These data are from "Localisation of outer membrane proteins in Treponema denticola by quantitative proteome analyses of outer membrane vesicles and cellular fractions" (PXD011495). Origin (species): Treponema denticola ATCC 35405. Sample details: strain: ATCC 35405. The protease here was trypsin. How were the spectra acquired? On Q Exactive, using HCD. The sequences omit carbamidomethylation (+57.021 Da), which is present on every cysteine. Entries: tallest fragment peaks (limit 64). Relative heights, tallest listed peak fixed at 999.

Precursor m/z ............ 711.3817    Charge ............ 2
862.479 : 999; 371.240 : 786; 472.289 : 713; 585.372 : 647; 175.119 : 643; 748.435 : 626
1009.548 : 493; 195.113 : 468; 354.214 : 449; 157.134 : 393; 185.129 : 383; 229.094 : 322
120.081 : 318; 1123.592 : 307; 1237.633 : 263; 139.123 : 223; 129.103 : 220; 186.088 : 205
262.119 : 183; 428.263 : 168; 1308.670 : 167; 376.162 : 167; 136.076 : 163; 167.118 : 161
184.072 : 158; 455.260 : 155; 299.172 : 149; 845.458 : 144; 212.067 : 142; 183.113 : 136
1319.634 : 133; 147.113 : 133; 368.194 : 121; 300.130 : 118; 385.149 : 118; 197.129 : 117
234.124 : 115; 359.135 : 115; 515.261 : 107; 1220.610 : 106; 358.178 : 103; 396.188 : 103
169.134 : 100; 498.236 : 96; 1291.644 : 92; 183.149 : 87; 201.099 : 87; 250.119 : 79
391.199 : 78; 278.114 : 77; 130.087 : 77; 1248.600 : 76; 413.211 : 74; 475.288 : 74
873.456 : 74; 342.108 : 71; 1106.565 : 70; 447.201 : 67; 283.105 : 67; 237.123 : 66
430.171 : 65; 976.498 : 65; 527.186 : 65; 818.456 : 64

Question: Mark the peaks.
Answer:
120.08 → immonium F
136.08 → immonium Y
157.13 → a2
167.12 → b2-18
169.13 → PV-28 internal
175.12 → y1
185.13 → b2
186.09 → AN internal
197.13 → PV internal
201.10 → NN-28 internal
229.09 → NN internal
234.12 → NF-28 internal
250.12 → NY-28 internal
262.12 → NF internal
278.11 → NY internal
299.17 → b3
300.13 → ANN internal
354.21 → y3-17
371.24 → y3
376.16 → NNF internal
391.20 → NYI internal
396.19 → b4-17
413.21 → b4
447.20 → ANNF internal
455.26 → y4-17
472.29 → y4
585.37 → y5
748.44 → y6
845.46 → y7-17
862.48 → y7
1009.55 → y8
1106.57 → y9-17
1123.59 → y9
1220.61 → y10-17
1237.63 → y10
1291.64 → y11-17
1308.67 → y11

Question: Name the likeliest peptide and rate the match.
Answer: IANNFNYITPVR - secure, 99%

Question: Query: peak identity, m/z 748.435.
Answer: The peak at m/z 748.435 belongs to y6, i.e. the last 6 residues (YITPVR), charge 1+.